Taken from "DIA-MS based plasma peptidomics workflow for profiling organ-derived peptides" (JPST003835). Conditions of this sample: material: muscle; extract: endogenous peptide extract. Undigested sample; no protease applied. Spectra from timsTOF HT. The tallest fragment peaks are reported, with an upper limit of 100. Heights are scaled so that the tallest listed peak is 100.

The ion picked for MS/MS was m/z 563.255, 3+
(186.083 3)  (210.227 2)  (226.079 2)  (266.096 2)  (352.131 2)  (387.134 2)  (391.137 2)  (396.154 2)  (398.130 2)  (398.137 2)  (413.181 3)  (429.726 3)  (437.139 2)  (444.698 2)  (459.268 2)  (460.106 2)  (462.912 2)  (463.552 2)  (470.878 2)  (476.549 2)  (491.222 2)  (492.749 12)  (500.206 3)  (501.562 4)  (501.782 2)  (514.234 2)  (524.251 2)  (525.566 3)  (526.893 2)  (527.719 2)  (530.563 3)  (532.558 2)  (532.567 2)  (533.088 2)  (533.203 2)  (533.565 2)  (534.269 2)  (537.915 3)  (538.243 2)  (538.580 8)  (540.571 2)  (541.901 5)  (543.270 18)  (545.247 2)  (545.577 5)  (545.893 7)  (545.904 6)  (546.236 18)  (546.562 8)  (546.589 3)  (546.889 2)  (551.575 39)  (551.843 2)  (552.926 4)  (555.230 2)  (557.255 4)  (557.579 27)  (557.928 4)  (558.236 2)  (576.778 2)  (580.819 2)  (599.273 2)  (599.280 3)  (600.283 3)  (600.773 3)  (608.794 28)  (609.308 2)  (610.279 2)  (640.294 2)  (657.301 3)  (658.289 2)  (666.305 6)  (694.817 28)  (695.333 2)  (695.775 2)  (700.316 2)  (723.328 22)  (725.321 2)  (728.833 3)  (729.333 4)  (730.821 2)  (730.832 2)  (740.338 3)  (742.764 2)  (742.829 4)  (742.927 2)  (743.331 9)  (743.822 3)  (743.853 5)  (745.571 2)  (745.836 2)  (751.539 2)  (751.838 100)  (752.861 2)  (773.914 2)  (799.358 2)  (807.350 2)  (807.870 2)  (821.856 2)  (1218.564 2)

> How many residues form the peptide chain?
Length: 16 residues.

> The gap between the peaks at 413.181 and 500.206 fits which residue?
The step is 87.025; serine (S) has residue mass 87.032 and matches it.

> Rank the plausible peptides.
GQGGGDMTQTRVSQEH (confidence 0.99)

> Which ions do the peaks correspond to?
413.181	y3 +QEH
500.206	y4 +S
599.280	y5 +V
492.749	y8++ +QTR
543.270	y9++ +T
608.794	y10++ +M
666.305	y11++ +D
694.817	y12++ +G
723.328	y13++ +G
751.838	y14++ +G
501.562	y14+++
545.247	b11++
396.154	y3-NH3
534.269	y9-H2O++
600.283	y10-NH3++
657.301	y11-H2O++
742.829	y14-H2O++
743.331	y14-NH3++
807.350	y15-NH3++
226.079	b3-NH3
557.255	parent-H2O+++
557.579	parent-NH3+++